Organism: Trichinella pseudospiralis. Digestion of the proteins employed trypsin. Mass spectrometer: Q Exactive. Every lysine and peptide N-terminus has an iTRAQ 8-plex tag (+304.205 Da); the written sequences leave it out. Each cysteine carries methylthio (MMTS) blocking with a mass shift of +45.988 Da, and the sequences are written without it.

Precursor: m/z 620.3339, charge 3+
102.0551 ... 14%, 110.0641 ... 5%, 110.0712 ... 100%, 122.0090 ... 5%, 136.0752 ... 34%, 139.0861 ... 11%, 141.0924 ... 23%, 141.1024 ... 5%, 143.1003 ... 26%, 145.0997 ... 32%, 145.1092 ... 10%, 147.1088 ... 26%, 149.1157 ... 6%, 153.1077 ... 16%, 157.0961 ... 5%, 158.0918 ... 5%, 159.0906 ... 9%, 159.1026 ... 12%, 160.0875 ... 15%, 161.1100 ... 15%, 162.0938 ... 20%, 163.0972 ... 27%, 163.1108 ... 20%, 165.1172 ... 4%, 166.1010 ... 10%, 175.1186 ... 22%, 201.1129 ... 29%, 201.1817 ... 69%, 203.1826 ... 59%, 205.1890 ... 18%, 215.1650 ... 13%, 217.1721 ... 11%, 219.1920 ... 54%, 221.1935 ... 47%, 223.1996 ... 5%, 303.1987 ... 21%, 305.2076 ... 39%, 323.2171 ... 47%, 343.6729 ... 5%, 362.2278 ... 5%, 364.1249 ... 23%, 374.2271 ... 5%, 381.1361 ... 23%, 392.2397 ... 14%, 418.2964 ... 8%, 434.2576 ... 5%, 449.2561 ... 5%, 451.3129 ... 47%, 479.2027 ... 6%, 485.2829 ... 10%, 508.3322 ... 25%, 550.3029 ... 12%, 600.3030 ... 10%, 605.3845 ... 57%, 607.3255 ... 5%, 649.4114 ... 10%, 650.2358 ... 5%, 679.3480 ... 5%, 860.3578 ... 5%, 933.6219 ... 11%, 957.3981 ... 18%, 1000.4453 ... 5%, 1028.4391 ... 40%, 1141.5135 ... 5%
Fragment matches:
* 303.1987 = y3++
* 305.2076 = tag ion
* 392.2397 = b1
* 451.3129 = y1
* 508.3322 = y2
* 550.3029 = b3
* 605.3845 = y3
* 607.3255 = b4
* 957.3981 = b8
* 1028.4391 = b9
* 1141.5135 = b10
Putative peptide: SSAGSCGGALLPGK (0.99)
Chemical formula: C64[13C]14H135N21[15N]2O24S2; Calculated monoisotopic mass: 1857.9902 Da; Bonds covered: 9 of 13; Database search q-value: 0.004; Organism: Trichinella pseudospiralis; Neutral mass: 1857.980 Da; Stretches of unproven order: S2-A3, S5-G8